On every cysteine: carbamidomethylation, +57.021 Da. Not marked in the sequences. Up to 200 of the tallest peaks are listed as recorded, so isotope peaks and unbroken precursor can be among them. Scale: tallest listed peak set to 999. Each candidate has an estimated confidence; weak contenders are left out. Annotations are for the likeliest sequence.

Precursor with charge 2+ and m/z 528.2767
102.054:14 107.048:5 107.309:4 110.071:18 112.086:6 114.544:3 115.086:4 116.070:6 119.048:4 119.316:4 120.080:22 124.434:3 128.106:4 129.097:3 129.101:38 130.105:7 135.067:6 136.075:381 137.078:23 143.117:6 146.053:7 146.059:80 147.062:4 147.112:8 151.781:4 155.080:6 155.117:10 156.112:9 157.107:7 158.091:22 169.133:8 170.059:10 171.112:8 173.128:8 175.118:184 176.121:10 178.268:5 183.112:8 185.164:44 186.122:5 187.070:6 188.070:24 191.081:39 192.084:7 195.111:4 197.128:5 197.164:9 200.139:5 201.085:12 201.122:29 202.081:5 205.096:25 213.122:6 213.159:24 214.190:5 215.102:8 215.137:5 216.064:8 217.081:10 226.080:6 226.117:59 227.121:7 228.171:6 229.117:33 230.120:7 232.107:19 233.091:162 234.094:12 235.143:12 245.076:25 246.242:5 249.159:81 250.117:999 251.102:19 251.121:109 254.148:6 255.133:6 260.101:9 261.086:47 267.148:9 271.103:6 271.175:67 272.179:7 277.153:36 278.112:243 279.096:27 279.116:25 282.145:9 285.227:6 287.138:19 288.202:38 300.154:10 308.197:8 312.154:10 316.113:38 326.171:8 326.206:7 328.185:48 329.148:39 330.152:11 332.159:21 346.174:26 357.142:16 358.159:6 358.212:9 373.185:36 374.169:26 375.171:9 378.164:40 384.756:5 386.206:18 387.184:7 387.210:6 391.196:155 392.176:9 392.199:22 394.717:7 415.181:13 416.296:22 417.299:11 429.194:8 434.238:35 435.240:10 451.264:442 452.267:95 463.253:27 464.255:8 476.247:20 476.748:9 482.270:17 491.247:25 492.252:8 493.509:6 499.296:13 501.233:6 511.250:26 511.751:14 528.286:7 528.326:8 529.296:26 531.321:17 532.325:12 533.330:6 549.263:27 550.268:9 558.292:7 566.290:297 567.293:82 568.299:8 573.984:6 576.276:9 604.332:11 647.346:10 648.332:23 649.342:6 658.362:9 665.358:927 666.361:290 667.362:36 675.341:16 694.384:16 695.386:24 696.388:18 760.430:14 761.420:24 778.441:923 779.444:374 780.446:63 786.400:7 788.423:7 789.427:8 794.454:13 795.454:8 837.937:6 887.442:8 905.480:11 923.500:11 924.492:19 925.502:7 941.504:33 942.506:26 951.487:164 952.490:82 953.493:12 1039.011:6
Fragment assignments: 175.118 y1+ +R; 288.202 y2+ +L; 451.264 y3+ +Y; 566.290 y4+ +D; 665.358 y5+ +V; 778.441 y6+ +I; 941.504 y7+ +Y; 278.112 b2+ +NY; 391.196 b3+ +I; 157.107 y1-H2O+; 158.091 y1-NH3+; 271.175 y2-NH3+; 434.238 y3-NH3+; 549.263 y4-NH3+; 647.346 y5-H2O+; 648.332 y5-NH3+; 760.430 y6-H2O+; 761.420 y6-NH3+; 923.500 y7-H2O+; 260.101 b2-H2O+; 261.086 b2-NH3+; 373.185 b3-H2O+; 374.169 b3-NH3+; 250.117 a2+; 185.164 int(IV-CO); 213.159 int(IV); 215.102 int(VD); 249.159 int(YI-CO); 251.102 int(DY-CO); 277.153 int(YI); 279.096 int(DY); 328.185 int(IVD); 378.164 int(VDY); 491.247 int(YIVD); 112.086 immonium R-NH3; 136.075 immonium Y; 137.078 immonium Y 13C; 176.121 y1+ 13C; 251.121 a2+ 13C; 272.179 y2-NH3+ 13C; 279.116 b2+ 13C; 375.171 b3-NH3+ 13C; 392.199 b3+ 13C; 435.240 y3-NH3+ 13C; 452.267 y3+ 13C; 492.252 int(YIVD) 13C; 550.268 y4-NH3+ 13C; 567.293 y4+ 13C; 568.299 y4+ 13C2; 649.342 y5-NH3+ 13C; 666.361 y5+ 13C; 667.362 y5+ 13C2; 779.444 y6+ 13C; 780.446 y6+ 13C2; 942.506 y7+ 13C
Peptide call: NYIVDYLR
Assignment confidence: 99%
Alternative assignments: nothing close
Chemical formula: C49H74N12O14 | Monoisotopic mass: 1054.5447 Da | Error: -5.6 ppm | Intensity explained: 77% | Cleavages seen: 7 of 7

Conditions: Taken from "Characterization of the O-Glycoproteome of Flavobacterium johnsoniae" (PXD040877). The biological material was derived from Flavobacterium johnsoniae UW101. Conditions of this sample: strain: UW101; material: soluble fraction; extract: SDS-PAGE gel bands, trypsin digest. Proteolytic enzyme: trypsin. Spectra were acquired on Orbitrap Fusion Lumos.